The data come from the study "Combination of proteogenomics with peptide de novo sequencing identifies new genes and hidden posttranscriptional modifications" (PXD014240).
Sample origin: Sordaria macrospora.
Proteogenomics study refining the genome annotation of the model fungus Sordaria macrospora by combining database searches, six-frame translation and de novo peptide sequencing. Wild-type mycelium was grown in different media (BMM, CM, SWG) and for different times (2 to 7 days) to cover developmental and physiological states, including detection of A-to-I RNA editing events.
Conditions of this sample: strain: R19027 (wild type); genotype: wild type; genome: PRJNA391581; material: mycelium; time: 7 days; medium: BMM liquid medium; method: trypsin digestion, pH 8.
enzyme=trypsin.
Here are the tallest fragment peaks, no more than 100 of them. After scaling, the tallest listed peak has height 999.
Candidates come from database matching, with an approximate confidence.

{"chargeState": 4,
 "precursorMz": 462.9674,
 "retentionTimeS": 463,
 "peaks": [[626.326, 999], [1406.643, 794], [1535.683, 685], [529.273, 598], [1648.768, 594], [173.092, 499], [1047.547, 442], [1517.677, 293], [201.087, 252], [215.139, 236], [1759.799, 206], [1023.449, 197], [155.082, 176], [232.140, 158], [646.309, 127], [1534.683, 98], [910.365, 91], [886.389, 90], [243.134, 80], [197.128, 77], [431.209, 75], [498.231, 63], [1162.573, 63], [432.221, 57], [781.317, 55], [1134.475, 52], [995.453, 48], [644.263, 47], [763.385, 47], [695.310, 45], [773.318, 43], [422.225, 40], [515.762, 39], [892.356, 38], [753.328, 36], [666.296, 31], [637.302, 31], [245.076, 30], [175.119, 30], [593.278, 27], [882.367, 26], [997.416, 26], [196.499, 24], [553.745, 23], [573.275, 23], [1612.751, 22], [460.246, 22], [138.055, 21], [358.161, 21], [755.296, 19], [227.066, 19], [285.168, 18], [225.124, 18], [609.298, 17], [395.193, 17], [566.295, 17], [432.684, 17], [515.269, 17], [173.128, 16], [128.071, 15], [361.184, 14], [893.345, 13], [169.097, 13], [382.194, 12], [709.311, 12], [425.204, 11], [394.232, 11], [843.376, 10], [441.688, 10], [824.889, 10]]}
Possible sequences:
1. AELEDEDQRHPPAEGR (prob. 99%)
Modifications: none
Mass error: +0.4 ppm
Share of listed intensity explained: 82%
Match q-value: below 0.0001
Protein match: TFIID subunit TAF5 NTD2 domain-containing protein (SMACR_04450, A0A8S8ZYJ8)
Species: Sordaria macrospora
Fragment ions: y(1) +R 175.12, y(2) +G 232.14, y(3) +E 361.18, y(4) +A 432.22, y(5) +P 529.27, y(6) +P 626.33, y(7) +H 763.39, y(7)++ 382.19, y(8)++ +R 460.25, y(9) +Q 1047.55, y(10) +D 1162.57, y(11)++ +E 646.31, y(11)+++ 431.21, y(12) +D 1406.64, y(13) +E 1535.68, y(14) +L 1648.77, y(14)++ 824.89, y(15)+++ +E 593.28, b(2) +AE 201.09, y(6)-NH3 609.30, y(9)-H2O++ 515.27, y(9)-NH3++ 515.76, y(10)-NH3++ 573.28, y(11)-H2O++ 637.30, y(12)-NH3++ 695.31, y(13)-H2O 1517.68, y(15)-H2O 1759.80, b(4)-H2O 425.20, a(2) 173.09, internal PA 169.10, internal EL-CO 215.14, internal EL-H2O 225.12, internal ED-H2O 227.07, internal EL 243.13, internal ED 245.08, internal QR 285.17, internal LED 358.16, internal PPAE 395.19, internal QRH 422.23